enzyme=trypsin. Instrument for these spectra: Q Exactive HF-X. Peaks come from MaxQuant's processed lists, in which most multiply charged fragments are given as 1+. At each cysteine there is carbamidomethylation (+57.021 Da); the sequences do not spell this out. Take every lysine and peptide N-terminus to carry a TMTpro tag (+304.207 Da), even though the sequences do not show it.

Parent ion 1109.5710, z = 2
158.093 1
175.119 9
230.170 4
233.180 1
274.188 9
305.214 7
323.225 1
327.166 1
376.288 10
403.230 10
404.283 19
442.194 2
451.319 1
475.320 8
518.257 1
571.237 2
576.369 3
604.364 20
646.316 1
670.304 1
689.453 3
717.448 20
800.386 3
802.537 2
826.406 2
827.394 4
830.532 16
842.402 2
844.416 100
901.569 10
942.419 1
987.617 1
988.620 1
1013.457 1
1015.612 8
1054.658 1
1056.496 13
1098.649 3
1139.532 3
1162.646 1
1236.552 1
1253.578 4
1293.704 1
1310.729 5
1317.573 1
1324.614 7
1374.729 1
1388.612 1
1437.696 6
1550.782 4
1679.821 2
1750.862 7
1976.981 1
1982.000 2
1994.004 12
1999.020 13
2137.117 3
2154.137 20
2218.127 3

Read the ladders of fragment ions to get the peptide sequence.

A precursor at m/z 1109.5710 with charge 2+ means a neutral mass of 2217.127 Da.

The y-ion series, read from the C-terminus, with a start of 19.018 (water plus a proton):
y1 175.119: +156.101 = R
y2 274.188: +99.069 = V
y3 403.230: +129.042 = E
y4 518.257: +115.027 = D
y5 646.316: +128.059 = Q
y7 844.416: +198.100 = a gap that fits P + T (order open)
y9 1056.496: +212.080 = a gap that fits D + P (order open)
y11 1317.573: +261.077 = a gap that fits C(+57.02) + T, or M(+15.99) + N (order open)
y12 1388.612: +71.039 = A
From the last y ion to the whole peptide (MH+): 829.52 = a gap that this step does not resolve

The b ladder begins at 1.007 (a proton) and is read from the N-terminus:
b1 404.283: +403.276 = V with the terminal +304.21
b2 475.320: +71.037 = A
b3 604.364: +129.044 = E
b4 717.448: +113.084 = L/I
b5 830.532: +113.084 = L/I
b6 901.569: +71.037 = A
b7 1015.612: +114.043 = N
b8 1162.646: +147.034 = M(+15.99)
b10 1374.729: +212.083 = a gap that fits D + P (order open)

These steps get as far as VAELLANM(+15.99)[212.083 Da][198.100 Da]QDEVR, leaving the gaps open. Mass does not tell L from I, so L stands for either.

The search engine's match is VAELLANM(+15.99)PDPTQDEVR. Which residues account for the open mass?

212.083: PD, 212.080 by calculation
198.100: PT, 198.100 by calculation
Its calculated mass is 2217.127 Da, and the precursor gives 2217.127.

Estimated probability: 99%
Fragment matches: y1-NH3 158.093, y1 175.119, y2 274.188, cleaved tag 305.214, PTQ internal 327.166, a1 376.288, y3 403.230, b1 404.283, DPTQ internal 442.194, b2 475.320, y4 518.257, PTQDE internal 571.237, a3 576.369, b3 604.364, y5 646.316, PTQDEV internal 670.304, a4 689.453, b4 717.448, a5 802.537, y7-H2O 826.406, y7-NH3 827.394, b5 830.532, y7 844.416, b6 901.569, y8-NH3 942.419, a7 987.617, a7+i 988.620, b7 1015.612, y9 1056.496, b8-CH4SO 1098.649, y10-CH4SO 1139.532, b8 1162.646, y11-CH4SO 1253.578, b10-CH4SO 1310.729, y11 1317.573, y12-CH4SO 1324.614, b10 1374.729, y12 1388.612, y13-CH4SO 1437.696, y14-CH4SO 1550.782, y15-CH4SO 1679.821, y16-CH4SO 1750.862, precursor 2218.127